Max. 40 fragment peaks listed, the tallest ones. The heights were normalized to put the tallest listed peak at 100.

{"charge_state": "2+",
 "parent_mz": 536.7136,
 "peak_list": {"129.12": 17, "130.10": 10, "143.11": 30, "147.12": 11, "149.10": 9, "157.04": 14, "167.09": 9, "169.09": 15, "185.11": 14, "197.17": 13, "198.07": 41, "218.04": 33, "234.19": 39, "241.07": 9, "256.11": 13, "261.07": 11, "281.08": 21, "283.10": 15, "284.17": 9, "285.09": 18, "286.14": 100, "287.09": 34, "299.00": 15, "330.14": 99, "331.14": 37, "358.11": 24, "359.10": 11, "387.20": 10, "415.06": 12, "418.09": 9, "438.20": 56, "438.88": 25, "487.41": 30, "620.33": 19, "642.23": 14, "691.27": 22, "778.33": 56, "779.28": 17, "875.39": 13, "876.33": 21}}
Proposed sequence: VPSAS[+79.9663]DSDSK
Estimated confidence: 45%
Other possibilities: VPSASDS[+79.9663]DSK (45%)
The peaks do not settle the modification site.
Protein match: Hepatoma-derived growth factor-related protein 2 (Hdgfl2, Q3UMU9) | Position in protein: 227-236 | Protein's organism: Mus musculus
Fragment assignments (first sequence): 129.12 [y1-H2O], 147.12 [y1], 169.09 [a2], 197.17 [b2], 234.19 [y2], 256.11 [a3], 418.09 [y4-H2O], 438.20 [y9-H3PO4²⁺], 438.88 [y8²⁺], 487.41 [y9²⁺], 620.33 [y6-H3PO4], 691.27 [y7-H3PO4], 778.33 [y8-H3PO4], 779.28 [y8-H3PO4+i], 875.39 [y9-H3PO4], 876.33 [y8]

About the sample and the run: Source organism: Mus musculus. Spectra from Orbitrap Fusion Lumos. MS2 resolution: low (0.5 m/z tolerance).